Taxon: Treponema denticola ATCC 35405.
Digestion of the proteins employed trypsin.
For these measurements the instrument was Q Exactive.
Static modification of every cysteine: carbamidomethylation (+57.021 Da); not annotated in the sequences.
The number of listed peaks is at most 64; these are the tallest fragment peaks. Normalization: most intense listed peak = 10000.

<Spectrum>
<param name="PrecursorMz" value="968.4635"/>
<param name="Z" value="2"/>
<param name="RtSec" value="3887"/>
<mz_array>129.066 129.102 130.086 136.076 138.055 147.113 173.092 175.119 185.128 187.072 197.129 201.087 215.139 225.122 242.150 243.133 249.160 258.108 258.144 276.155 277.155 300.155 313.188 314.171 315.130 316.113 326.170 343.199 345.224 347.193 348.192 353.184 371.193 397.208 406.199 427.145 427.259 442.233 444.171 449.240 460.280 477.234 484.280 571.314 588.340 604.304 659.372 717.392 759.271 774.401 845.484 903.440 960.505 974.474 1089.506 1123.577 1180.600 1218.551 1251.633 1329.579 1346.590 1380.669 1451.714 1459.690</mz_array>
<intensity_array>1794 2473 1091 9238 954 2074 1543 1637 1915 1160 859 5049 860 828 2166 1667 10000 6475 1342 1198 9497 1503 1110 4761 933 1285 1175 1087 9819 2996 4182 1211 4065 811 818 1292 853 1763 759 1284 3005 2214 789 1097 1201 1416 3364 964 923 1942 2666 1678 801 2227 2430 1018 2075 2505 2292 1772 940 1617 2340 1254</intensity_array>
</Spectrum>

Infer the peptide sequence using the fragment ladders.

The precursor m/z of 968.4635 at charge 2+ translates to a neutral mass of 1934.912 Da.

Here is the y series, read from the C-terminus and starting from water plus a proton (19.018):
y1 147.113: +128.095 = K
y2 276.155: +129.042 = E
y3 347.193: +71.038 = A
y4 460.280: +113.087 = L/I
y5 588.340: +128.060 = Q
y6 659.372: +71.032 = A
y7 774.401: +115.029 = D
y8 903.440: +129.039 = E
y9 974.474: +71.034 = A
y10 1089.506: +115.032 = D
y11 1218.551: +129.045 = E
y13 1459.690: +241.139 = possibly L/I + Q (order not shown)
From the last y ion up to MH+: 476.23 = a gap, not read here

Reading from the N-terminal end, the b series starts at a proton (1.007):
b2 277.155: +276.148 = possibly L/I + Y (order not shown)
b3 348.192: +71.037 = A
b4 477.234: +129.042 = E

That gives {276.148}AE{241.139}EDAEDAQLAEK; these steps do not settle the rest. Mass does not tell L from I, so L stands for either.

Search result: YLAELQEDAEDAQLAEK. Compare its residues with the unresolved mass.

YL weighs 276.147, for the gap of 276.148.
LQ weighs 241.143, for the gap of 241.139.
The whole peptide comes to 1934.911 Da, against 1934.912 measured.

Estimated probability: 0.99
Assignments: 129.102 -> y1-H2O, 130.086 -> y1-NH3, 136.076 -> imm. Y, 147.113 -> y1, 173.092 -> int AE-CO, 185.128 -> int LA, 187.072 -> int DA, 201.087 -> int AE, 215.139 -> int EL-CO, 225.122 -> int EL-H2O, 242.150 -> int LQ, 243.133 -> int EL, 249.160 -> a2, 258.108 -> int QE, 258.144 -> y2-H2O, 276.155 -> y2, 277.155 -> b2, 313.188 -> int AQL, 314.171 -> int LAE, 315.130 -> int DAQ, 316.113 -> int EDA, 347.193 -> y3, 348.192 -> b3, 353.184 -> int ELQ-H2O, 371.193 -> int ELQ, 442.233 -> int AELQ, 444.171 -> int QEDA, 449.240 -> a4, 460.280 -> y4, 477.234 -> b4, 571.314 -> y5-NH3, 588.340 -> y5, 659.372 -> y6, 774.401 -> y7, 903.440 -> y8, 974.474 -> y9, 1089.506 -> y10, 1218.551 -> y11, 1329.579 -> y12-NH3, 1459.690 -> y13